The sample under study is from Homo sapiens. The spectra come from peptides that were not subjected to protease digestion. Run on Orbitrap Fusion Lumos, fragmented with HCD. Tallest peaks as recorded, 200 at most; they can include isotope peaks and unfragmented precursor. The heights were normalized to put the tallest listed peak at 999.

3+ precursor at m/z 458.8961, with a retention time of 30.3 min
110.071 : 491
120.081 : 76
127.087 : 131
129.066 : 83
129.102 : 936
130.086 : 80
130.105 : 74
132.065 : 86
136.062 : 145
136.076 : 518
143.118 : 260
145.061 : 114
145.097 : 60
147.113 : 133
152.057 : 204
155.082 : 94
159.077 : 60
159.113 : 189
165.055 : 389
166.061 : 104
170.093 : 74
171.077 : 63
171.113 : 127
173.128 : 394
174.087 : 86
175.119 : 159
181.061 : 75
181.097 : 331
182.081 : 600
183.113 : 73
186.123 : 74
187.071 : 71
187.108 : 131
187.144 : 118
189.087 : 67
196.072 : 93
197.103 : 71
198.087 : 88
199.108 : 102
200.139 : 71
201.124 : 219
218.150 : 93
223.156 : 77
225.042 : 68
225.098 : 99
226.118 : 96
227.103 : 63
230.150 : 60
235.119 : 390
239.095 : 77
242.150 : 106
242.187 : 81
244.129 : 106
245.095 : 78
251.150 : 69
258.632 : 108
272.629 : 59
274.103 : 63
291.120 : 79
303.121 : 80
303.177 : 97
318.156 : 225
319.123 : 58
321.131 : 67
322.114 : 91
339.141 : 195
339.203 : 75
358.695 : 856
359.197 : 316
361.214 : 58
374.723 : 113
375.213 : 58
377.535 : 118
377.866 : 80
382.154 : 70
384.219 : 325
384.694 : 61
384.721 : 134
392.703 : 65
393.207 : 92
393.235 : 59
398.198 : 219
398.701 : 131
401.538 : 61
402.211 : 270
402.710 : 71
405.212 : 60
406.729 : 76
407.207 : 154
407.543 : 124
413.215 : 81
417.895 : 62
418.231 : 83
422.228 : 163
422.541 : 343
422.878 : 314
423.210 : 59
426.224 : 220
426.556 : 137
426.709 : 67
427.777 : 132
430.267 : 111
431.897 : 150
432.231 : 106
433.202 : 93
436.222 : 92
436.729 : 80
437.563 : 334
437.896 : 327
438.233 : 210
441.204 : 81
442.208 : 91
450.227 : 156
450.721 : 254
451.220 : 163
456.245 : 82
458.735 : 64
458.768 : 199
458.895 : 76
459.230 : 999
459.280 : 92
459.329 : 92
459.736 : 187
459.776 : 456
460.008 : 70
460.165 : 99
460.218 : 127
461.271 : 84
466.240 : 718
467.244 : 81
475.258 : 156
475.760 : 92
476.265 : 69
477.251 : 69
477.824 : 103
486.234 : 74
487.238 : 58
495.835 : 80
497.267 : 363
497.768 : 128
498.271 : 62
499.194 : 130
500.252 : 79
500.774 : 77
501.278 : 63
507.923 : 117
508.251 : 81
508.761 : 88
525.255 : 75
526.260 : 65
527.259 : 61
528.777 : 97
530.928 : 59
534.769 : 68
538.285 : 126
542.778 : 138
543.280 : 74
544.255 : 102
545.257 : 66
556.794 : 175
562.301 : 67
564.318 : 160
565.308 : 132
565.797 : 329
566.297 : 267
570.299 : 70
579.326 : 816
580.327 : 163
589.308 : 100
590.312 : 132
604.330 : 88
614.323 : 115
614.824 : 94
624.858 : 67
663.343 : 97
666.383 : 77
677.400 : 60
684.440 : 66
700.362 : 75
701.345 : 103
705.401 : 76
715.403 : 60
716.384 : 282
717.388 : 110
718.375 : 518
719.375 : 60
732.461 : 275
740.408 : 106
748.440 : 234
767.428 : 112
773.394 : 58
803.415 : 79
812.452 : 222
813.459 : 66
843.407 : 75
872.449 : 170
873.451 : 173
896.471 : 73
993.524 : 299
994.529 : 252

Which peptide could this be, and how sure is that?
1. M(+15.99)PHPETKKDLY, almost certain

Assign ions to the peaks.
110.071: imm. H; 136.076: imm. Y; 181.097: b2-CH4SO+; 182.081: y1+; 245.095: b2+; 318.156: b3-CH4SO+; 375.213: y6-H2O++; 377.535: y9+++; 377.866: y9+++ M+1; 382.154: b3+; 384.219: y6++; 384.721: y6++ M+1; 437.563: precursor-CH4SO+++; 437.896: precursor-CH4SO+++ M+1; 438.233: precursor-CH4SO+++ M+2; 458.895: precursor+++; 497.267: y8++; 497.768: y8++ M+1; 498.271: y8++ M+2; 538.285: y4+; 544.255: b5-CH4SO+; 545.257: b5-CH4SO+ M+1; 556.794: y9-H2O++; 565.797: y9++; 566.297: y9++ M+1; 614.323: y10++; 614.824: y10++ M+1; 666.383: y5+; 767.428: y6+; 773.394: b7-CH4SO+; 896.471: y7+; 993.524: y8+; 994.529: y8+ M+1